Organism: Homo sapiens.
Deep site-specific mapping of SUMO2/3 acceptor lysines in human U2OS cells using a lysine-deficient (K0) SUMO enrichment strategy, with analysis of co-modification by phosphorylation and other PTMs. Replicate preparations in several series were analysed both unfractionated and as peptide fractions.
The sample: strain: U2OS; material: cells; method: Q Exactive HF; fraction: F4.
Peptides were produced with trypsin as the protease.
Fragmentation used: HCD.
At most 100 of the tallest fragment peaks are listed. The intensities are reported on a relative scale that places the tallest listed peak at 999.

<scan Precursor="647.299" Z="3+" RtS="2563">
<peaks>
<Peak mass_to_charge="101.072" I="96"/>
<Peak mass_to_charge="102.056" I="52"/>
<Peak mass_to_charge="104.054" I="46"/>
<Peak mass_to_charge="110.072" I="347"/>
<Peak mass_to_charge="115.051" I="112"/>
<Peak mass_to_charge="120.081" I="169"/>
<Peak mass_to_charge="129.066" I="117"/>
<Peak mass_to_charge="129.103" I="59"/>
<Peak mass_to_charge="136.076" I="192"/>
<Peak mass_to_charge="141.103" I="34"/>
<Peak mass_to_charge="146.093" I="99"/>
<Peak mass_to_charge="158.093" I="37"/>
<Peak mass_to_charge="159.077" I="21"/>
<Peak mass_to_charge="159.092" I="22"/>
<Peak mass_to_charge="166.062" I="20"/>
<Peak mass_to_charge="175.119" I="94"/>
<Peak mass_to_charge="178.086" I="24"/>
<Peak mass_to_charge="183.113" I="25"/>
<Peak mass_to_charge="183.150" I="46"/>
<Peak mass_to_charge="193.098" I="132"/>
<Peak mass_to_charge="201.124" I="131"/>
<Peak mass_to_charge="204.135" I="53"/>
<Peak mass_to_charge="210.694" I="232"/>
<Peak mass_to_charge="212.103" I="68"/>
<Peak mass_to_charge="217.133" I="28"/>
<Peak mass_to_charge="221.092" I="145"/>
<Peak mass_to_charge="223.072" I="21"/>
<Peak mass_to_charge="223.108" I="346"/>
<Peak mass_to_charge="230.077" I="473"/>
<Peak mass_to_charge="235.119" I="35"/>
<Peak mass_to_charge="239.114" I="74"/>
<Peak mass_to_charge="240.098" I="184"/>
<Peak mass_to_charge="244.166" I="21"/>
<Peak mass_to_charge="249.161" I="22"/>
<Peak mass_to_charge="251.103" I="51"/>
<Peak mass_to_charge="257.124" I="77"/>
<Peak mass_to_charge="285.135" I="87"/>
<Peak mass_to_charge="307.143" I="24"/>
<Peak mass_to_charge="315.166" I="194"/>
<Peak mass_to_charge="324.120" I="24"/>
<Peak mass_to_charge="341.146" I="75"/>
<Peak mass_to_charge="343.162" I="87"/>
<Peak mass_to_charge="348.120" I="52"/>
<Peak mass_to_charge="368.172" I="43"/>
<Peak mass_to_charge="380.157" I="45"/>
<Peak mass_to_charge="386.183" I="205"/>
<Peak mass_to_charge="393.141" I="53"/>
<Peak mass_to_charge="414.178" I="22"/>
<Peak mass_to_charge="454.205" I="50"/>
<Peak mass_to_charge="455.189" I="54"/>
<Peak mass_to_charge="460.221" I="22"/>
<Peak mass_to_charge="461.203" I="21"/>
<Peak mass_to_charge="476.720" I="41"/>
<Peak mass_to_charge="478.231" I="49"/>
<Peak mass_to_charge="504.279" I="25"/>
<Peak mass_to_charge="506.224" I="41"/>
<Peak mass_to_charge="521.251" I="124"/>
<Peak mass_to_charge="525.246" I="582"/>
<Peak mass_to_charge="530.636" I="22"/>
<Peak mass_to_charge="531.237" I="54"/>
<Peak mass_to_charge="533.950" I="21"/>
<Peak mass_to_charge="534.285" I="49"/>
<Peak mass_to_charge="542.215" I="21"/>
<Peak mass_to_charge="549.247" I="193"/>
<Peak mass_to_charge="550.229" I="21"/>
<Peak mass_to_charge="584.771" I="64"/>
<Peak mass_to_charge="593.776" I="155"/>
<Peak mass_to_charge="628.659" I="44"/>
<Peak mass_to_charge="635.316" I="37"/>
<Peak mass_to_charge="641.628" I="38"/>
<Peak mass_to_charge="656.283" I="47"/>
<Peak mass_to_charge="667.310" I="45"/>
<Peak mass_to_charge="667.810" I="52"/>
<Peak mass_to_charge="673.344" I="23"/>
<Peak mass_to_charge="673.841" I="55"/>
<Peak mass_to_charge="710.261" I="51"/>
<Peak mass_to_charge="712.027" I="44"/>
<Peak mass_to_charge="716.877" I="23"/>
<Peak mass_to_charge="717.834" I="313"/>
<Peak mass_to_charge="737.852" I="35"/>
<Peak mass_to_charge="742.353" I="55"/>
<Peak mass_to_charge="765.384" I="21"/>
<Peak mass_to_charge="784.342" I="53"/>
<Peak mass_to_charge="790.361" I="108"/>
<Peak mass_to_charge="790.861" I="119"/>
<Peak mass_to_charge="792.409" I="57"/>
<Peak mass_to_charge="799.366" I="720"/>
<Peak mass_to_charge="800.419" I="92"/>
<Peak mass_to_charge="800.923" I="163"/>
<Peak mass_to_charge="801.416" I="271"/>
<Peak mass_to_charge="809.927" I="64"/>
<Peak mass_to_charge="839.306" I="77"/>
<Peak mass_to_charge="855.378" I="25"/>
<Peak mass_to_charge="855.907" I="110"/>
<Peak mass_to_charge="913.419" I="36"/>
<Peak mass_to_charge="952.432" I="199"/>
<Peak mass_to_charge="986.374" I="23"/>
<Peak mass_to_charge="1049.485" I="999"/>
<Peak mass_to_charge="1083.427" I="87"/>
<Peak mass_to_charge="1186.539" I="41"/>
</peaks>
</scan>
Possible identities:
1) GGDLYTFHPPAGAGC[+57.0215]TYR - 0.99
Modifications: carbamidomethylation on C15
Monoisotopic mass: 1938.8683 Da
Explained intensity: 62%
Cleavages seen: 12 of 17
Species: Homo sapiens
Precursor neutral mass: 1938.875 Da
Order taken from the database: G12-A13, G14-Y17
Identified fragments: 175.12 is y1 | 656.28 is y5 | 784.34 is y7 | 855.38 is y8 | 952.43 is y9 | 476.72 is y9²⁺ | 1049.49 is y10 | 525.25 is y10²⁺ | 1186.54 is y11 | 593.78 is y11²⁺ | 667.31 is y12²⁺ | 717.83 is y13²⁺ | 799.37 is y14²⁺ | 855.91 is y15²⁺ | 913.42 is y16²⁺ | 115.05 is b2 | 230.08 is b3 | 343.16 is b4 | 506.22 is b5 | 158.09 is y1-NH3 | 584.77 is y11-H2O²⁺ | 790.36 is y14-H2O²⁺ | 315.17 is a4 | 478.23 is a5 | 641.63 is parent-NH3³⁺ | 101.07 is internal AG-CO | 129.07 is internal AG | 235.12 is internal HP | 257.12 is internal AGAG | 285.14 is internal FH | 368.17 is internal TFH-H2O | 386.18 is internal TFH | 549.25 is internal YTFH | 110.07 is Imm-H | 120.08 is Imm-F | 136.08 is Imm-Y | 667.81 is y12²⁺ M+1 | 790.86 is y14-H2O²⁺ M+1